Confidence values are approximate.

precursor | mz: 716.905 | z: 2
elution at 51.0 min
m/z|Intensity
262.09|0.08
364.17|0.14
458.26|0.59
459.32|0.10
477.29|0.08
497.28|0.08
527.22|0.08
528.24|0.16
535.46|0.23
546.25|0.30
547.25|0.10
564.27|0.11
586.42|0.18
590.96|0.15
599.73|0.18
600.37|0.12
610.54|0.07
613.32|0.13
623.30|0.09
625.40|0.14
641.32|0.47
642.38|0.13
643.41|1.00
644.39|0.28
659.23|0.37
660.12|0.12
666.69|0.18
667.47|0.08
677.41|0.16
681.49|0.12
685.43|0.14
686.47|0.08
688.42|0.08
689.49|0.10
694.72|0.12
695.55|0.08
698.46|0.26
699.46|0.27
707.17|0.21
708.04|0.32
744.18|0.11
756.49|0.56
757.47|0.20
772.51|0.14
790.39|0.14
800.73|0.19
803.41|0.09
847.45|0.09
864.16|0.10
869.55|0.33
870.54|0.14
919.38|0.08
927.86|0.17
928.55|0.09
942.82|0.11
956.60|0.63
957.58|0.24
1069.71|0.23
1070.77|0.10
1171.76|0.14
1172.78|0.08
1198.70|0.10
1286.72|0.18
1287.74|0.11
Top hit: AYELSLLGKPVDK - almost certain, 99%
Chemical formula: C66H109N15O20
Share of listed intensity explained: 58%
From protein: Putative endopeptidase (SAMN02745229_03745, A0A1M6EM26)
Location: 467-479
Protein's organism: Butyrivibrio fibrisolvens
Order not fixed by the main ion series: P10-V11
Ions assigned:
262.09: y2
364.17: b3
458.26: y4
477.29: b4
535.46: y10^2
546.25: b5-18
547.25: b5-18 iso1
564.27: b5
586.42: y5
625.40: y6-18
643.41: y6
644.39: y6 iso1
677.41: b6
681.49: y12^2
708.04: precursor-18^2
756.49: y7
757.47: y7 iso1
772.51: b7-18
790.39: b7
847.45: b8
869.55: y8
870.54: y8 iso1
956.60: y9
1069.71: y10
1070.77: y10 iso1
1171.76: b11
1172.78: b11 iso1
1198.70: y11
1286.72: b12
1287.74: b12 iso1

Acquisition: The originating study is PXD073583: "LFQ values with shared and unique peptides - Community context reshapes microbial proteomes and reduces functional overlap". Recorded for this sample: medium: YCFA medium. The proteins were cleaved with trypsin. MS/MS fragmentation: CID. Fragment m/z values are accurate only to about 0.5.